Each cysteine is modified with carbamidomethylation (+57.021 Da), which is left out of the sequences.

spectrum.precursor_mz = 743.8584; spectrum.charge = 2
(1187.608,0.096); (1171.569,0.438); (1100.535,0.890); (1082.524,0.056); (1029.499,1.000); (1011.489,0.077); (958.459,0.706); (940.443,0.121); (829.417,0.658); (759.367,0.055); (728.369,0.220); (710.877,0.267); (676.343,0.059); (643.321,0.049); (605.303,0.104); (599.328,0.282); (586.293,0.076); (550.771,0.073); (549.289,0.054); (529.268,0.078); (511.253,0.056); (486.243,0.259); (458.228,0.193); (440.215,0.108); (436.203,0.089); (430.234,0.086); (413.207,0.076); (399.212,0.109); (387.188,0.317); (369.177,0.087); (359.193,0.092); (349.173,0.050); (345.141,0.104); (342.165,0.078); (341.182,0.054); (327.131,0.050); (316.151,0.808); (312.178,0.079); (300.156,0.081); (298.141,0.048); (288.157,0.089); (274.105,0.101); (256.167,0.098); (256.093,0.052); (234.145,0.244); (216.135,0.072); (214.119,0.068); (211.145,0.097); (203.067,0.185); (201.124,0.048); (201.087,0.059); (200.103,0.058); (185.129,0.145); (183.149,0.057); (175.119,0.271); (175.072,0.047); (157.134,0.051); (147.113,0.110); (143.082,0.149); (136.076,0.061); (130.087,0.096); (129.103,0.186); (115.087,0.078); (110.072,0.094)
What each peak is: 175.119 = y1; 312.178 = y2; 399.212 = y3; 486.243 = y4; 599.328 = y5; 728.369 = y6; 829.417 = y7; 958.459 = y8; 1029.499 = y9; 1100.535 = y10; 550.771 = y10++; 1171.569 = y11; 586.293 = y11++; 203.067 = b2; 316.151 = b3; 387.188 = b4; 458.228 = b5; 529.268 = b6; 940.443 = y8-H2O; 1011.489 = y9-H2O; 1082.524 = y10-H2O; 298.141 = b3-H2O; 369.177 = b4-H2O; 440.215 = b5-H2O; 511.253 = b6-H2O; 175.072 = a2; 288.157 = a3; 359.193 = a4; 430.234 = a5; 115.087 = internal-AA-CO; 143.082 = internal-AA; 157.134 = internal-LA-CO; 185.129 = internal-LA; 201.087 = internal-AE; 201.124 = internal-LS; 214.119 = internal-AAA; 256.167 = internal-LAA; 300.156 = internal-DLA; 110.072 = imm H
Plausible peptides:
1. SDLAAAETELSSHR: 0.99
PTMs: none
Monoisotopic mass: 1485.7059 Da
Precursor mass error: -2.5 ppm
Backbone bonds with an ion: 12 of 13
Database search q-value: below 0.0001
Protein: Uncharacterized protein FGSG_10745 (FGRRES_10745, Q4HWB3)
Location: 197-210
Residues the ladder does not order: S1-D2

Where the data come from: This one is from Fusarium graminearum. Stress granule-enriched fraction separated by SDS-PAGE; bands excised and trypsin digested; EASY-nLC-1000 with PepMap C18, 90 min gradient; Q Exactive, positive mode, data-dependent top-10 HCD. Proteins were cut into peptides with trypsin. Mass spectrometer: Q Exactive.